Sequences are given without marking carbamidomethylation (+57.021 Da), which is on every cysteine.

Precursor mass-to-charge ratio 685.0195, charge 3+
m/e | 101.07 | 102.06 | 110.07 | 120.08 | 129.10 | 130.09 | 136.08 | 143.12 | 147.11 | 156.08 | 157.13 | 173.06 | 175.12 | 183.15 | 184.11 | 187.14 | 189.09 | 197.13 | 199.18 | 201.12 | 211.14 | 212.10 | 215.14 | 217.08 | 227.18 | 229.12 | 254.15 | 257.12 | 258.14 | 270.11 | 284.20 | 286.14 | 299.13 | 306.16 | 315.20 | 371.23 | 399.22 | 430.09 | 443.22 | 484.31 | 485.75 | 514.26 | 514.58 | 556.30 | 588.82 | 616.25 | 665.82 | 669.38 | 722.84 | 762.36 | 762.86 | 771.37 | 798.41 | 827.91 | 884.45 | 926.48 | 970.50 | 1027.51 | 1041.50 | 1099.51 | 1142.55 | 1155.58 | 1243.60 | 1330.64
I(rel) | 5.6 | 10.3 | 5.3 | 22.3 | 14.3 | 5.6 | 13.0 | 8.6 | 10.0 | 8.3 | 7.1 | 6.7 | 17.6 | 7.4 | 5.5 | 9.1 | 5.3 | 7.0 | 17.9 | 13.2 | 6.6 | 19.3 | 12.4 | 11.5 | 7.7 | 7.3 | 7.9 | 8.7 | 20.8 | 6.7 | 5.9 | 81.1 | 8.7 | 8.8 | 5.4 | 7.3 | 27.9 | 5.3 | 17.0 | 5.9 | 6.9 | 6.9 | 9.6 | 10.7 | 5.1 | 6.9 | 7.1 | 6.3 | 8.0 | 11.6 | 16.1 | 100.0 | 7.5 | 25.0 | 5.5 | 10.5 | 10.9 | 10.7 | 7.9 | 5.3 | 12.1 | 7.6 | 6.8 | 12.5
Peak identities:
175.12 → y1 +R
306.16 → y2 +M
443.22 → y3 +H
556.30 → y4 +L
669.38 → y5 +L
926.48 → y7 +QE
1041.50 → y8 +D
1142.55 → y9 +T
1243.60 → y10 +T
1330.64 → y11 +S
665.82 → y11 2+
722.84 → y12 2+ +N
771.37 → y13 2+ +P
827.91 → y14 2+ +L
884.45 → y15 2+ +L
173.06 → b2 +N[Deamidated]G
286.14 → b3 +L
399.22 → b4 +L
762.36 → y13-H2O 2+
762.86 → y13-NH3 2+
258.14 → a3
371.23 → a4
183.15 → internal-LP-CO
184.11 → internal-PN-CO
189.09 → internal-ST
199.18 → internal-LL-CO
211.14 → internal-LP
212.10 → internal-PN
217.08 → internal-TD
227.18 → internal-LL
284.20 → internal-GLL
299.13 → internal-PNS
616.25 → internal-PNSTTD
101.07 → immonium Q
102.06 → immonium E
110.07 → immonium H
Peptide matches:
1. N[Deamidated]GLLLPNSTTDQELLHMR (good, 95%)
Mods: deamidation on N1 | Precursor error: +2.8 ppm | Cleavages seen: 15 of 17 | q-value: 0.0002 | Protein: Eukaryotic translation initiation factor 6 (EIF6, A0A176WN80) | Residues: 68-85 | Observed mass: 2052.037 Da | Order taken from the database: N1-G2, Q12-E13

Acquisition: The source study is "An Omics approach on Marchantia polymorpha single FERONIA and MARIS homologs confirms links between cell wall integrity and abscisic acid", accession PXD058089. Taxon: Marchantia polymorpha. Sample conditions: run type: fraction series; material: thallus with rhizoids; pooled conditions: Tak-1, Tak-2, Mpfer-1, Mpmri-1; extract: strong cation exchange fractionation; fraction: SCX fraction 7. For digestion, trypsin was used. MS instrument: Q Exactive Plus | fragmentation: HCD.